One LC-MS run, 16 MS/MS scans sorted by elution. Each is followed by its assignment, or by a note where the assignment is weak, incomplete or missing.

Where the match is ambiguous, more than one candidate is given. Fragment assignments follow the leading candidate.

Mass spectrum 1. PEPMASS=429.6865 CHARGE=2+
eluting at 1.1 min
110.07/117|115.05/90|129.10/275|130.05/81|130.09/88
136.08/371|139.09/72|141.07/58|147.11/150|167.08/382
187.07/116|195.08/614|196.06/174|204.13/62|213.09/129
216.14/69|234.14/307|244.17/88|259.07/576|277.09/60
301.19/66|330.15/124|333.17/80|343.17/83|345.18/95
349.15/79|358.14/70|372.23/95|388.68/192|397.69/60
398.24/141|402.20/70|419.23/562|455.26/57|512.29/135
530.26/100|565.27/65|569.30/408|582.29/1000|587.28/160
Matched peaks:
y(1)	147.11
y(2)	234.14
y(4)	419.23
y(5)	582.29
b(2)	277.09
y(1)-H2O	129.10
y(1)-NH3	130.09
y(2)-H2O	216.14
y(3)-NH3	345.18
y(4)-NH3	402.20
b(2)-CH4SO	213.09
b(2)-H2O	259.07
precursor-CH4SO++	397.69
internal YGQ	349.15
immonium Y	136.08
Best candidate: EM[+15.9949]YGQSK
Chance of being right: 0.98
Other candidates: none close

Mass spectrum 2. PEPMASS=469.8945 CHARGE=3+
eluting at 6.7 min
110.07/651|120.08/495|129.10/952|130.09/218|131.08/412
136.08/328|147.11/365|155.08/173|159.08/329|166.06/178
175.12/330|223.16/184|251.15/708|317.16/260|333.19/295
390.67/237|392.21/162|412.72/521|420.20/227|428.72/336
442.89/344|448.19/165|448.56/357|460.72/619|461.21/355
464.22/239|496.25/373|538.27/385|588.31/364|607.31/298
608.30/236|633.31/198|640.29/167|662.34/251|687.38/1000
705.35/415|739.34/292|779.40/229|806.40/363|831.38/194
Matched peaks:
y(1)	175.12
y(3)	333.19
y(4)	496.25
y(5)	633.31
y(5)++	317.16
y(6)++	390.67
y(7)++	448.19
y(11)++	640.29
y(7)-CH4SO	831.38
precursor-CH4SO+++	448.56
precursor-NH3+++	464.22
immonium H	110.07
immonium Y	136.08
Best candidate: KGDVLN[+0.9840]M[+15.9949]HYTGR
Chance of being right: 0.98
Other candidates: none close

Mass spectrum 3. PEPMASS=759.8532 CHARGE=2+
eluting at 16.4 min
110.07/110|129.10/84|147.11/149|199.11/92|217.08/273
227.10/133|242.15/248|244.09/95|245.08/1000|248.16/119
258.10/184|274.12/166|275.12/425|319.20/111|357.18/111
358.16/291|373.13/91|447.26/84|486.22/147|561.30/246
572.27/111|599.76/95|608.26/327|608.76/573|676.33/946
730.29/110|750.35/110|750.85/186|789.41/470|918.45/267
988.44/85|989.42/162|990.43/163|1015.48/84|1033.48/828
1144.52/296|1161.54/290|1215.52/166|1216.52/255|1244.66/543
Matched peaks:
y(1)	147.11
y(2)	248.16
y(3)	319.20
y(4)	447.26
y(5)	561.30
y(6)	676.33
y(7)	789.41
y(8)	918.45
y(9)	1033.48
y(10)	1161.54
b(2)	245.08
b(3)	358.16
b(4)	486.22
b(6)	730.29
y(1)-H2O	129.10
y(10)-NH3	1144.52
y(10)-H2O++	572.27
a(2)	217.08
precursor-H2O++	750.85
internal LQ	242.15
internal QD	244.09
internal LQD	357.18
internal QDE	373.13
Best candidate: DELQDEIN[+0.9840]NQATK
Chance of being right: 0.95
Other candidates: none close

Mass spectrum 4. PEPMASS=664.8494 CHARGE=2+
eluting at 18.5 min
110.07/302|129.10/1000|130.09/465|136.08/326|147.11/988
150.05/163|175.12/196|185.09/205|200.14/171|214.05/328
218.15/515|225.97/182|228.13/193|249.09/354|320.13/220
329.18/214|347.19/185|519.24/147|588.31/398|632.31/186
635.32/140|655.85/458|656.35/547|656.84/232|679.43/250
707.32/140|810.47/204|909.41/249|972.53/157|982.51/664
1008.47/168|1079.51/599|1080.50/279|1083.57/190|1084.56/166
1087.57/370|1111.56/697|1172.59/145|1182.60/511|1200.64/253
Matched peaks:
y(1)	147.11
y(2)	218.15
y(3)	347.19
y(5)	519.24
y(11)	1172.59
b(6)	679.43
b(7)	810.47
b(9)	982.51
b(10)	1111.56
b(11)	1182.60
y(1)-H2O	129.10
y(1)-NH3	130.09
y(2)-H2O	200.14
y(3)-H2O	329.18
a(10)	1083.57
precursor-H2O++	655.85
internal NL	228.13
precursor-H2O++ isotope	656.35
Best candidate: RPVVNLMGDEAK
Chance of being right: 0.90
Other candidates: none close

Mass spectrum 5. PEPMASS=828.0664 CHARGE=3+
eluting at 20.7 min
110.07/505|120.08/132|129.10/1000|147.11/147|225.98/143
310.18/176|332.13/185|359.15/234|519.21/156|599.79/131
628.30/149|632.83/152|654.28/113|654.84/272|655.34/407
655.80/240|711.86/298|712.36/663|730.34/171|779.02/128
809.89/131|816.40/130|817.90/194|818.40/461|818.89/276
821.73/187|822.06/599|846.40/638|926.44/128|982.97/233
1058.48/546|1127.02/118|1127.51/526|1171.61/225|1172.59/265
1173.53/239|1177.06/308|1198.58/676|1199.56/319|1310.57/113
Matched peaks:
y(1)	147.11
y(7)	846.40
y(9)	1058.48
y(11)	1310.57
y(16)++	926.44
y(17)++	982.97
y(19)++	1127.51
y(20)++	1177.06
b(10)	1171.61
b(11)++	654.84
b(12)++	712.36
b(14)++	818.40
y(1)-H2O	129.10
b(14)-NH3++	809.89
precursor-H2O+++	821.73
precursor-NH3+++	822.06
immonium H	110.07
immonium F	120.08
b(11)++ isotope	655.34
Best candidate: KVC[+57.0215]ELNINTVHN[+0.9840]PDPC[+57.0215]HGTFK selected as M+1
Chance of being right: 0.70
Other candidates: KVC[+57.0215]ELNINTVHNPDPC[+57.0215]HGTFK selected as M+2 (0.15)
A deamidated peptide is hard to tell from a heavier isotope of the unmodified one.

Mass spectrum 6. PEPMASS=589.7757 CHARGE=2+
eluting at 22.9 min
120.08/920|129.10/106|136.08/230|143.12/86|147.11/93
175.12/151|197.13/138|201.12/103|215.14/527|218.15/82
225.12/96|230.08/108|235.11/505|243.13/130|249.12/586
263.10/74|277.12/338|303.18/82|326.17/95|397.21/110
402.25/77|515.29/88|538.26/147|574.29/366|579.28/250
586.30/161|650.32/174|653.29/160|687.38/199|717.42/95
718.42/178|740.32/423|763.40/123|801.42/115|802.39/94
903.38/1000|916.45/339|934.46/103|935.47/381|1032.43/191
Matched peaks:
y(1)	175.12
y(2)	303.18
y(3)	402.25
y(5)	574.29
y(6)	687.38
y(7)	801.42
y(8)	916.45
b(2)	263.10
a(2)	235.11
immonium F	120.08
Best candidate: DFN[+0.9840]NIGDVQR
Chance of being right: 0.85
Other candidates: DFNN[+0.9840]IGDVQR (0.15)
These differ only in where the modification sits.

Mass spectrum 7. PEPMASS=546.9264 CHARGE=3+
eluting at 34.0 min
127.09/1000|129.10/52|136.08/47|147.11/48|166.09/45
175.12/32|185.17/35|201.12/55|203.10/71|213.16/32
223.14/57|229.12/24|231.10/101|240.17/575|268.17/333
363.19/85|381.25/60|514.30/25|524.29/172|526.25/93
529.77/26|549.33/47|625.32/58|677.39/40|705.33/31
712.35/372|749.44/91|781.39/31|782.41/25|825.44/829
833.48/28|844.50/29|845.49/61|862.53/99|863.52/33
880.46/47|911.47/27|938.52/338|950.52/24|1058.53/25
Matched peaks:
y(1)	175.12
y(6)	782.41
y(7)	911.47
y(8)	1058.53
y(8)++	529.77
y(11)++	705.33
b(2)	229.12
a(2)	201.12
immonium Y	136.08
Best candidate: VEGYMFEEHELVR selected as M+1
Chance of being right: 0.65
Other candidates: none close

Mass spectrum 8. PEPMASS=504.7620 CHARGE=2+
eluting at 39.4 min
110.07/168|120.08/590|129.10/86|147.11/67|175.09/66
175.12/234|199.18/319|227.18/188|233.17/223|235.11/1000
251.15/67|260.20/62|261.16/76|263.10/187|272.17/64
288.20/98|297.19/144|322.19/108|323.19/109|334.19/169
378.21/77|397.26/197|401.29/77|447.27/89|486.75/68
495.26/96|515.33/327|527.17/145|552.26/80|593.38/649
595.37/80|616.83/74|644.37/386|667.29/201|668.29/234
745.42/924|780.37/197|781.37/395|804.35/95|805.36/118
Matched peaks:
y(1)	175.12
y(2)	288.20
y(3)	401.29
y(4)	515.33
y(5)	644.37
y(6)	745.42
b(2)	263.10
a(2)	235.11
precursor-H2O++	495.26
internal IL-CO	199.18
internal IL	227.18
immonium F	120.08
Best candidate: DFTENILR selected as M+1
Chance of being right: 0.99
Other candidates: none close

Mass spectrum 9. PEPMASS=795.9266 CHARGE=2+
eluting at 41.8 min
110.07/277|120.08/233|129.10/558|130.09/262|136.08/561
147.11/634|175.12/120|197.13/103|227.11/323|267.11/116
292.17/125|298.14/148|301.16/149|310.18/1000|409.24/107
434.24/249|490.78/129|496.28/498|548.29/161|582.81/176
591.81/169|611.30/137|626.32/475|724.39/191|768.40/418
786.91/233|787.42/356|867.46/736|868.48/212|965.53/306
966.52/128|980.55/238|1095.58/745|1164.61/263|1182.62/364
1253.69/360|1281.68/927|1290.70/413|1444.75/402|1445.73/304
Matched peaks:
y(1)	147.11
y(2)	310.18
y(3)	409.24
y(4)	496.28
y(5)	611.30
y(6)	724.39
y(9)	965.53
y(12)	1290.70
b(2)	301.16
b(5)	626.32
b(7)	768.40
b(8)	867.46
b(8)++	434.24
b(9)	980.55
b(9)++	490.78
b(10)	1095.58
b(10)++	548.29
b(11)	1182.62
b(11)++	591.81
b(12)	1281.68
b(13)	1444.75
y(1)-H2O	129.10
y(1)-NH3	130.09
y(2)-H2O	292.17
b(11)-H2O	1164.61
b(11)-H2O++	582.81
a(12)	1253.69
precursor-H2O++	786.91
precursor-NH3++	787.42
immonium Y	136.08
Best candidate: [+57.0215]-SRPLDAAVLDSVYK
Chance of being right: 0.60
Other candidates: none close

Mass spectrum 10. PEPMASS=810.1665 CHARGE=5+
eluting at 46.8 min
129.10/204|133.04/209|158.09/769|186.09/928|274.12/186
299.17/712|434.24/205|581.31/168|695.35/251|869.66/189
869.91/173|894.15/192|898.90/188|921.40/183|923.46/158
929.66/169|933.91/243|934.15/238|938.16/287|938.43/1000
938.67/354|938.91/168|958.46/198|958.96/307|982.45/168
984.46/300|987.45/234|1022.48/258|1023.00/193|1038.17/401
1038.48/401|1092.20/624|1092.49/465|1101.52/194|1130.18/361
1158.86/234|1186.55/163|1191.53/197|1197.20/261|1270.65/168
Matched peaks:
y(4)	434.24
y(5)	581.31
y(6)	695.35
y(8)	938.43
y(16)++	958.46
y(17)++	1022.48
y(20)++	1186.55
y(25)+++	984.46
y(29)+++	1158.86
b(2)	186.09
b(3)	299.17
y(8)-NH3	921.40
a(2)	158.09
internal LC[+57.0215]	274.12
immonium C(cam)	133.04
y(16)++ isotope	958.96
Best candidate: NALC[+57.0215]NSLYC[+57.0215]PDHMVDNVQSEHLHQFVQN[+0.9840]NFTSAR
Chance of being right: 0.80
Other candidates: NALC[+57.0215]NSLYC[+57.0215]PDHMVDNVQSEHLHQFVQNN[+0.9840]FTSAR (0.05)
These differ only in where the modification sits.

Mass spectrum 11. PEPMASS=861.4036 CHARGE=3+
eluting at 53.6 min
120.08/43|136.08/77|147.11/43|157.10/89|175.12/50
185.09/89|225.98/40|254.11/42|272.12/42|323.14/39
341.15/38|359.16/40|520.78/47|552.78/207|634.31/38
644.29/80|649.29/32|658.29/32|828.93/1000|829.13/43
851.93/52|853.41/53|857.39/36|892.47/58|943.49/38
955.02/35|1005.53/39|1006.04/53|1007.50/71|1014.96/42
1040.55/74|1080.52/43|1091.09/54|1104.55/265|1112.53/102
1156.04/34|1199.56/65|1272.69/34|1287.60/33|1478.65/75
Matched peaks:
y(1)	175.12
y(7)	892.47
y(8)	1007.50
y(9)	1104.55
y(9)++	552.78
y(10)++	634.31
y(19)++	1112.53
y(20)++	1156.04
y(21)++	1199.56
b(2)	185.09
b(3)	272.12
b(4)	359.16
b(13)++	658.29
b(14)	1478.65
y(9)-CH4SO	1040.55
y(9)-CH4SO++	520.78
y(19)-CH4SO++	1080.52
b(3)-H2O	254.11
b(4)-H2O	341.15
b(13)-H2O++	649.29
a(2)	157.10
immonium F	120.08
immonium Y	136.08
Best candidate: SPSSPVSC[+57.0215]HATGFYPN[+0.9840]SAM[+15.9949]LLWR
Chance of being right: 0.85
Other candidates: none close

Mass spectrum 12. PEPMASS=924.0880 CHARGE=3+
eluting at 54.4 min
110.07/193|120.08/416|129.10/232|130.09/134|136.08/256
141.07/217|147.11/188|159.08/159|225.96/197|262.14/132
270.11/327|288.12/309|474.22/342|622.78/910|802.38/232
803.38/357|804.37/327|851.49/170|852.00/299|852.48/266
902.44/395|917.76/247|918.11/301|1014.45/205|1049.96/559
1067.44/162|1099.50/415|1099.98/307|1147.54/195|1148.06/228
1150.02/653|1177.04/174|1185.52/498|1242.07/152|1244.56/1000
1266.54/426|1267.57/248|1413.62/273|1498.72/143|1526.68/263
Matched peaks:
y(1)	147.11
y(10)	1244.56
y(10)++	622.78
y(16)++	1014.45
y(17)++	1049.96
y(18)++	1099.50
y(19)++	1150.02
y(20)++	1185.52
y(21)++	1242.07
b(2)	159.08
b(3)	288.12
b(12)	1266.54
b(13)	1413.62
b(14)	1526.68
y(1)-H2O	129.10
y(1)-NH3	130.09
y(20)-NH3++	1177.04
b(2)-H2O	141.07
b(3)-H2O	270.11
immonium F	120.08
Best candidate: GTELATVAEQEDFLPEENQELEEK plus a sodium ion in place of a proton (+21.982 Da), site not determined
Chance of being right: 0.40
Other candidates: none close

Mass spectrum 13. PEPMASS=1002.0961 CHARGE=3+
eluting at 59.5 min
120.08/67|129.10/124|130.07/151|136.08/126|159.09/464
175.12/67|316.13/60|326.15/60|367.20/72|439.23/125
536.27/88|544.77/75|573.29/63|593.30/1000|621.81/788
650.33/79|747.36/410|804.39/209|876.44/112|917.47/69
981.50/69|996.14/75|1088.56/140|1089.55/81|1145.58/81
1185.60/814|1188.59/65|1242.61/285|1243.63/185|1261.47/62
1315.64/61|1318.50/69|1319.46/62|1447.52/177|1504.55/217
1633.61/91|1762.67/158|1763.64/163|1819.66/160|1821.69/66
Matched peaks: no ion series assigned
Best candidate: no confident match

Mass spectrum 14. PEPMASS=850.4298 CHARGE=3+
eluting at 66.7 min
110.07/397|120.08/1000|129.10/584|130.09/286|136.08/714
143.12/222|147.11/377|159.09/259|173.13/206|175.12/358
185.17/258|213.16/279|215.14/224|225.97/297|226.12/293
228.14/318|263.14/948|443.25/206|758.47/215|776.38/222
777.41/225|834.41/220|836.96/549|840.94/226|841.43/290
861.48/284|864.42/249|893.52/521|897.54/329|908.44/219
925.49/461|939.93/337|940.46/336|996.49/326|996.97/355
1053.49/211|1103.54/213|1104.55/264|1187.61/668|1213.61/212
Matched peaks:
y(1)	175.12
y(8)	940.46
y(9)	1103.54
y(16)++	939.93
b(4)	443.25
b(15)-NH3++	864.42
immonium H	110.07
immonium Y	136.08
y(9) isotope	1104.55
Best candidate: LDITLLDNVVNSM[+15.9949]YHDIGSQQR selected as M+2
Chance of being right: 0.45
Other candidates: none close

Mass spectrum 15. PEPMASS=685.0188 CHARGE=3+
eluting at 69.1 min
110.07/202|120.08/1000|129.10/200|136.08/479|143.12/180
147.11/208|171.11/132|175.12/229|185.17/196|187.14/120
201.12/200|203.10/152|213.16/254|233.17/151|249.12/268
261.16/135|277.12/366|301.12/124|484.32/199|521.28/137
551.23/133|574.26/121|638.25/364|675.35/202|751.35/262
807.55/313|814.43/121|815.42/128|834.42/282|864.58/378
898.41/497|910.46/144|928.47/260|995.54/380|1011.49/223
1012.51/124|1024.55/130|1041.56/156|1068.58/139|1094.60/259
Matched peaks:
y(1)	175.12
y(4)	551.23
y(5)	638.25
y(6)	751.35
y(7)	898.41
y(8)	1011.49
b(8)	814.43
b(9)	928.47
b(10)	1041.56
y(5)-CH4SO	574.26
b(9)-H2O	910.46
b(10)-NH3	1024.55
internal ADN	301.12
immonium F	120.08
Best candidate: QATTIIADNIIFLSDNM[+15.9949]R selected as M+1
Chance of being right: 0.90
Other candidates: none close

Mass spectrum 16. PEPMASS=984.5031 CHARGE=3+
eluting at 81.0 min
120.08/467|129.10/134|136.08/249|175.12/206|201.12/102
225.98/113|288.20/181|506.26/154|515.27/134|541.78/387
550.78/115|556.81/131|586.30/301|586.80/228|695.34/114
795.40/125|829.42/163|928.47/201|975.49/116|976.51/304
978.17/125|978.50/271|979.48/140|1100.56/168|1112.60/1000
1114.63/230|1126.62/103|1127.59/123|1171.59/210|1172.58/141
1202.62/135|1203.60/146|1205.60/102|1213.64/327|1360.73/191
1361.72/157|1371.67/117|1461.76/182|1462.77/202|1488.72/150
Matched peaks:
y(1)	175.12
y(2)	288.20
y(10)	1112.60
y(10)++	556.81
y(11)	1213.64
y(12)	1360.73
y(13)	1461.76
b(7)	829.42
b(8)	928.47
b(9)++	515.27
b(10)	1100.56
b(10)++	550.78
b(11)	1171.59
b(11)++	586.30
b(13)++	695.34
b(14)	1488.72
b(15)++	795.40
b(9)-H2O++	506.26
b(10)-H2O++	541.78
b(13)-H2O	1371.67
precursor-NH3+++	978.17
internal IS	201.12
immonium F	120.08
y(13) isotope	1462.77
Best candidate: REDDISIVTAAMSVTFTPGTNVIQDLR selected as M+2
Chance of being right: 0.90
Other candidates: none close

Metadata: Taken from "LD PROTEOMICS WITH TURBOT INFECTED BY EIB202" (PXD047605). The sample was prepared from Scophthalmus maximus. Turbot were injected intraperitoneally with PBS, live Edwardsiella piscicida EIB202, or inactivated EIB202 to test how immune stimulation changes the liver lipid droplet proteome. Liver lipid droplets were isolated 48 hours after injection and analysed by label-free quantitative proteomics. Experimental condition: material: liver lipid droplets; time: 48 hours post-injection; treatment: PBS injection (control). Proteins were cut into peptides with trypsin. Spectra were acquired by HCD fragmentation; the instrument was Q Exactive HF.